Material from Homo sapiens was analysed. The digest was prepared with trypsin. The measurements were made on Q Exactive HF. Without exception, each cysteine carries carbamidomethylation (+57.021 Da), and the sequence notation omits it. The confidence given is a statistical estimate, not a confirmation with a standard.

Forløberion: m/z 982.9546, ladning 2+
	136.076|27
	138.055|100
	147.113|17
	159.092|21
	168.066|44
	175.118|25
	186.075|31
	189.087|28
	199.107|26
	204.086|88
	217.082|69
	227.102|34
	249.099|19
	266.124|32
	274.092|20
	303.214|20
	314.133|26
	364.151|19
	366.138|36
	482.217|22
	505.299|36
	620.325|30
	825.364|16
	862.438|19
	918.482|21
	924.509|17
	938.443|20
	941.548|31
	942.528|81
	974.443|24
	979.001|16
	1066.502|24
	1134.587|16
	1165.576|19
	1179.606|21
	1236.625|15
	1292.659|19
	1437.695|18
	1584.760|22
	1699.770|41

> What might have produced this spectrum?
{"HQDFNSAVQLVEN[Deamidated]FCR": 0.95}

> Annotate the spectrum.
1699.770 is y14, 266.124 is b2, 175.118 is y1, 1066.502 is y8, 974.443 is prec-17(2+), 482.217 is y3, 1584.760 is y13, 938.443 is y7, 1165.576 is y9, 249.099 is b2-17, 1437.695 is y12, 825.364 is y6, 1236.625 is y10

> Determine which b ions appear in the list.
b2.

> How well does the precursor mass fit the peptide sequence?
Calculated m/z: 982.9496; error: +5.1 ppm.

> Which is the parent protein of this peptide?
Prothrombin (F2, P00734), residues 248 to 263.